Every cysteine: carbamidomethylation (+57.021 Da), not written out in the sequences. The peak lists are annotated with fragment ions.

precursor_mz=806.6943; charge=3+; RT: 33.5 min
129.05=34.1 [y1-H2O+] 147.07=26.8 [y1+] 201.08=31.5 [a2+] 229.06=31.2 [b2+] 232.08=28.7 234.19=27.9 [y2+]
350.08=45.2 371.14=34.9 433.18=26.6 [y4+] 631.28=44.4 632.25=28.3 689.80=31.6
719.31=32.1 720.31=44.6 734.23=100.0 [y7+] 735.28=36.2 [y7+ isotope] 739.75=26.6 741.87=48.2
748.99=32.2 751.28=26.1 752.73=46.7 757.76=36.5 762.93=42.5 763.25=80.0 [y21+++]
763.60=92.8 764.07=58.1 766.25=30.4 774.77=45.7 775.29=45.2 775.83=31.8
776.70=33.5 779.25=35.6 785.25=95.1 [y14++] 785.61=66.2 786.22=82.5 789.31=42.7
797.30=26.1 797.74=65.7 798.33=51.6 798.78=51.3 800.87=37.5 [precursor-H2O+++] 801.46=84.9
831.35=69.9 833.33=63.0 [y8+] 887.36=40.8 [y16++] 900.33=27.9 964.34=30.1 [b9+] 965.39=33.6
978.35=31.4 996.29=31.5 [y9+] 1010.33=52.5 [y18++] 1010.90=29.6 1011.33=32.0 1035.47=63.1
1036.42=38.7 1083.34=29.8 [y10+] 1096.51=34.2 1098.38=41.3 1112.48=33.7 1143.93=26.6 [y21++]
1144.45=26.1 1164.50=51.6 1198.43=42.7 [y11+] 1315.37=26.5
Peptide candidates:
1. MPGIM[Oxidation]VGM[Oxidation]DQKDSYVGDEAQSK, 99%
PTMs: oxidation on M5 and oxidation on M8; Monoisotopic mass: 2417.0549 Da; Precursor mass error: +2.6 ppm; Explained intensity: 30%; Backbone bonds with an ion: 14 of 21; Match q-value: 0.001; Precursor neutral mass: 2417.061 Da; Order not shown by the fragments: G3-I4, M5-V6, G7-M8, Q10-K11, G16-E18, A19-Q20

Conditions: For digestion, trypsin was used. Acquisition was done on Orbitrap Fusion. Fragment tolerance: 0.5 m/z.